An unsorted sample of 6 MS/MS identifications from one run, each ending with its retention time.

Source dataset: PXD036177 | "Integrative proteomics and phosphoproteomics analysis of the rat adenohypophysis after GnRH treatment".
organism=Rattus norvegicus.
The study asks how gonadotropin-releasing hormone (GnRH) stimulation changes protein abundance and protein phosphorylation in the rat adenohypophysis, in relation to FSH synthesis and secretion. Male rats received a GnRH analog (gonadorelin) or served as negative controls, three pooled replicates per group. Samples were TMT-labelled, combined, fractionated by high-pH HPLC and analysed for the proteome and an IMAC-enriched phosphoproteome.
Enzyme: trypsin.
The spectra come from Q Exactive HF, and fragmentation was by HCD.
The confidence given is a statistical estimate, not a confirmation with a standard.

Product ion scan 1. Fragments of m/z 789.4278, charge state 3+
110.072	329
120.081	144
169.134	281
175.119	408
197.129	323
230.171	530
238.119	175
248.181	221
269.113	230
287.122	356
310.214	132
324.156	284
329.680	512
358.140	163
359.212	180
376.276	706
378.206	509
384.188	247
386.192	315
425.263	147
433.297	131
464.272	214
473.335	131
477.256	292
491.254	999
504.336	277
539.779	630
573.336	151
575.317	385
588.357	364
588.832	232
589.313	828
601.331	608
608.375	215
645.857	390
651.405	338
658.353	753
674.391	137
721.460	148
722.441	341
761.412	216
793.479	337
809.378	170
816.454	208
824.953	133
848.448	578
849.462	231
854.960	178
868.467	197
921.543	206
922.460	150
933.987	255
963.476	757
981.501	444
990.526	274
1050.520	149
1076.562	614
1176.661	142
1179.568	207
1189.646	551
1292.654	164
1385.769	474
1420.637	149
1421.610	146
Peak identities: 491.254 = b7^2; 589.313 = b9^2; 963.476 = y9; 658.353 = b4; 539.779 = b8^2; 1076.562 = y10; 601.331 = b3; 848.448 = y8; 1189.646 = y11; 230.171 = intact tag; 329.680 = b4^2; 378.206 = b5^2; 1385.769 = y13; 981.501 = b7; 175.119 = y1; 645.857 = b10^2; 110.072 = H immonium; 197.129 = int(PV); 324.156 = int(PPE); 169.134 = int(PV-CO); 761.412 = y7; 464.272 = b2; 854.960 = y16^2; 573.336 = a3; 120.081 = F immonium; 674.391 = y6; 310.214 = int(PVL)
Candidate: (+229.16)-SFHGPPEPVLLDSSSILADR - secure, 99%
Elution time: 46.7 minutes

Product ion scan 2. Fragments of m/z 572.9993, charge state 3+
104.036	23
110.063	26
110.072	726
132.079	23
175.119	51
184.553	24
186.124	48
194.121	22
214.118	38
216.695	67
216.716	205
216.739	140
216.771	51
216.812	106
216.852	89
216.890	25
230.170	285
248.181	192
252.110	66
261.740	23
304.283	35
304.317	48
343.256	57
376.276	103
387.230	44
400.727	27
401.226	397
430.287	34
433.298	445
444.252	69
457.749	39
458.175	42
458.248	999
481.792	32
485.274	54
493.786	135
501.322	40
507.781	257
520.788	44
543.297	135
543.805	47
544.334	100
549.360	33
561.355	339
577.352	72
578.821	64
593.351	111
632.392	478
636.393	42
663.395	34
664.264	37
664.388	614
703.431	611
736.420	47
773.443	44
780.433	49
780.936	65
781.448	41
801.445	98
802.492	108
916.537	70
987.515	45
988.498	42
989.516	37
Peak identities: 458.248 = b6^2; 110.072 = H immonium; 664.388 = b4; 703.431 = y5; 632.392 = y4; 433.298 = y2; 401.226 = b5^2; 561.355 = y3; 230.170 = intact tag; 507.781 = b7^2; 543.297 = b8^2; 593.351 = b3; 802.492 = y6; 376.276 = y1; 544.334 = y3-NH3; 801.445 = b5; 916.537 = y7; 252.110 = int(HN); 578.821 = b9^2; 343.256 = b1; 186.124 = int(NV-CO); 636.393 = a4; 214.118 = int(NV); 430.287 = b2
Candidate: (+229.16)-ISYAHNVAAQGK(+229.16) - secure, 99%
Elution time: 24.1 minutes

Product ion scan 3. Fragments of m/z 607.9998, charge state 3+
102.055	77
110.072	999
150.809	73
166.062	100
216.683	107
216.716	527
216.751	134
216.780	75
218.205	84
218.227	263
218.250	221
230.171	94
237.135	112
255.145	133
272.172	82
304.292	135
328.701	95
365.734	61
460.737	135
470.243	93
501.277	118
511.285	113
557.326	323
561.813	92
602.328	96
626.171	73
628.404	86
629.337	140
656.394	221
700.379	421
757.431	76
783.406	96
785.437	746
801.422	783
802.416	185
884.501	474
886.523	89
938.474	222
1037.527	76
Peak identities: 110.072 = H immonium; 801.422 = y7; 785.437 = b5; 884.501 = b6; 700.379 = y6; 557.326 = b3; 938.474 = y8; 656.394 = b4; 629.337 = y5; 460.737 = y8-H2O^2; 255.145 = y2-NH3; 501.277 = y4; 511.285 = b7^2; 237.135 = int(VH); 602.328 = prec-NH3^3; 783.406 = y7-H2O; 230.171 = intact tag; 561.813 = b8^2; 272.172 = y2; 102.055 = E immonium
Candidate: (+229.16)-VNNVEVHTAQTQPR - secure, 99%
Elution time: 16.9 minutes

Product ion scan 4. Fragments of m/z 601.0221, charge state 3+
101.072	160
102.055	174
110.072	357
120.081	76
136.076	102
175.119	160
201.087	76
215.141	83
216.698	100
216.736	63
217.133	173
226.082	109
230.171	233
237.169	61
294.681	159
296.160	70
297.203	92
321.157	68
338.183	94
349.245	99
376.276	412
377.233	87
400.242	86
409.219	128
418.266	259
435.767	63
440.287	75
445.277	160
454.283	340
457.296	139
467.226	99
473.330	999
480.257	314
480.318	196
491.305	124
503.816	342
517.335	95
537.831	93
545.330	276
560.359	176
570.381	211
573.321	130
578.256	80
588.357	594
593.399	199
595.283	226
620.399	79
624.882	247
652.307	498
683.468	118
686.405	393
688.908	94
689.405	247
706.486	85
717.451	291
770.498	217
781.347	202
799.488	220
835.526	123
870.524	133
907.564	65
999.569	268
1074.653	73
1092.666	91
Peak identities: 588.357 = y3; 376.276 = y1; 686.405 = b5; 999.569 = b8; 689.405 = y4; 230.171 = intact tag; 799.488 = b6; 102.055 = E immonium; 101.072 = Q immonium; 294.681 = y3^2; 870.524 = b7; 573.321 = b4; 491.305 = y2
Candidate: (+229.16)-AQSGLLAEITPDK(+229.16) - secure, 99%
Elution time: 45.6 minutes

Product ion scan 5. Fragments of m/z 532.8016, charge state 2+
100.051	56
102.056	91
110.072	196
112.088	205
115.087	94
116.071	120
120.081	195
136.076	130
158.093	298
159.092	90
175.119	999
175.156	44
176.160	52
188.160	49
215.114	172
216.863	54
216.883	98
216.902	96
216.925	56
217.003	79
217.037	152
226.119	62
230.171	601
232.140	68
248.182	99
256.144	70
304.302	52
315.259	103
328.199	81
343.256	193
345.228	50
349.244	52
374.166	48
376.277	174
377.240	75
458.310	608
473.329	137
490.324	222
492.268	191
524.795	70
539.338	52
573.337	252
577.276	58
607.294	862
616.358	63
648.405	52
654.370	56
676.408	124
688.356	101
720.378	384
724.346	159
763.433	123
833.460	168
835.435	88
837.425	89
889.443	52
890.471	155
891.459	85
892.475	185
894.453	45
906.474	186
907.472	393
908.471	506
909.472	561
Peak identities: 175.119 = y1; 607.294 = b3; 458.310 = y4; 230.171 = intact tag; 720.378 = b4; 158.093 = y1-NH3; 573.337 = y5; 112.088 = R-NH3 immonium; 120.081 = F immonium; 492.268 = b2; 215.114 = y2-NH3; 833.460 = b5; 688.356 = y6; 328.199 = y3-NH3; 377.240 = b1; 232.140 = y2; 349.244 = a1; 345.228 = y3
Candidate: (+229.16)-FN(+0.98)DILGR - secure, 99%
Elution time: 42.2 minutes

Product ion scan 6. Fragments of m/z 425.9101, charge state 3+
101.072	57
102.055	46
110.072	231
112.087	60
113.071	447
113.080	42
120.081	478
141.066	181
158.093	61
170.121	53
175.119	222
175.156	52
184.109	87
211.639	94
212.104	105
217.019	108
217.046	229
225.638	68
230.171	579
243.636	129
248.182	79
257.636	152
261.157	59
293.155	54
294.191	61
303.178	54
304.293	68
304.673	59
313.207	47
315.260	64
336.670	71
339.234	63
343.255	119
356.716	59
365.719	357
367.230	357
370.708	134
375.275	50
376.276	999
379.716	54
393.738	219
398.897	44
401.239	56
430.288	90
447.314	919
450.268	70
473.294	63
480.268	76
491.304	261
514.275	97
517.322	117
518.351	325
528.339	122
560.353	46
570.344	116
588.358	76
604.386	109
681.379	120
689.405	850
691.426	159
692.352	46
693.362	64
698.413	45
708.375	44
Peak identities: 376.276 = y1; 230.171 = intact tag; 491.304 = y2; 110.072 = H immonium; 691.426 = y4; 257.636 = b2^2; 604.386 = y3; 336.670 = b4^2; 450.268 = y6^2; 473.294 = y2-H2O; 293.155 = b3^2
Candidate: (+229.16)-M(+15.99)HASLDK(+229.16) - secure, 99%
Elution time: 14.2 minutes